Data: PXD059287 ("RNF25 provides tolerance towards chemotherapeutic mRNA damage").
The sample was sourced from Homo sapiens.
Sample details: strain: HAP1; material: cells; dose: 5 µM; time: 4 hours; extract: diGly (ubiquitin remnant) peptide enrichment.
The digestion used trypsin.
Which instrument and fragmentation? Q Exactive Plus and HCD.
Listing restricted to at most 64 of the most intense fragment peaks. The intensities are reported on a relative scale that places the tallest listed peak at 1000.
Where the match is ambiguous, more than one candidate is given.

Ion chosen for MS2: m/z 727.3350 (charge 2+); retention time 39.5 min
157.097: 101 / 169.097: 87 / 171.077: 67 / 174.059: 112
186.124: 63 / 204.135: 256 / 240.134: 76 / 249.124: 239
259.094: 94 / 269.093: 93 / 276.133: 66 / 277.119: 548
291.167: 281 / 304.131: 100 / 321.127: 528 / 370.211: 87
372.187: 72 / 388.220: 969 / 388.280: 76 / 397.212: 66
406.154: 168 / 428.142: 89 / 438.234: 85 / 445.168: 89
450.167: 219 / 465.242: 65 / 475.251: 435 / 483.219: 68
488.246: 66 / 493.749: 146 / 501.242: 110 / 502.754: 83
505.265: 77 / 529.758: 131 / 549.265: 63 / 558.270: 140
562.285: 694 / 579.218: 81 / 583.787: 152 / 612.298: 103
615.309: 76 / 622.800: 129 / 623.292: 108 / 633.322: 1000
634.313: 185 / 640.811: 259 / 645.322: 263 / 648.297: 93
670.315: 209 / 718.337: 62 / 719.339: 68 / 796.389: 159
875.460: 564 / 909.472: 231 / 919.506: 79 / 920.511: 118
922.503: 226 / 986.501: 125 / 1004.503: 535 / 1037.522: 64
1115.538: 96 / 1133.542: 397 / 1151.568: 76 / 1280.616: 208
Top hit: [+42.0106]-MFEEK[+114.0429]ASSPSGK (99%)
Modified residues: acetylation on the N-terminus and a diglycine remnant of ubiquitin on K5; Chemical formula: C61H96N16O23S; Calculated mass: 1452.6555 Da; Intensity explained: 70%; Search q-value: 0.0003; Taxon: Homo sapiens; Order taken from the database: G11-K12
Labelled peaks: 174.06 [b1]; 186.12 [y2-H2O]; 204.14 [y2]; 249.12 [int. FE-CO]; 259.09 [int. EE]; 277.12 [int. FE]; 291.17 [y3]; 321.13 [b2]; 370.21 [y4-H2O]; 372.19 [int. EK[+114.0429]]; 388.22 [y4]; 438.23 [y8^2]; 450.17 [b3]; 475.25 [y5]; 488.25 [int. K[+114.0429]ASS]; 493.75 [y9-H2O^2]; 502.75 [y9^2]; 558.27 [y10-H2O^2]; 562.29 [y6]; 579.22 [b4]; 615.31 [y7-H2O]; 633.32 [y7]; 640.81 [y11^2]; 648.30 [int. FEEK[+114.0429]]; 718.34 [precursor-H2O^2]; 875.46 [y8]; 986.50 [y9-H2O]; 1004.50 [y9]; 1115.54 [y10-H2O]; 1133.54 [y10]; 1280.62 [y11]
Probable second peptide in the scan: TDNNVIYQVDGSK, charge 2, m/z 726.85; its peaks: 445.17 [b4]; 505.27 [y5]; 796.39 [y7]; 909.47 [y8]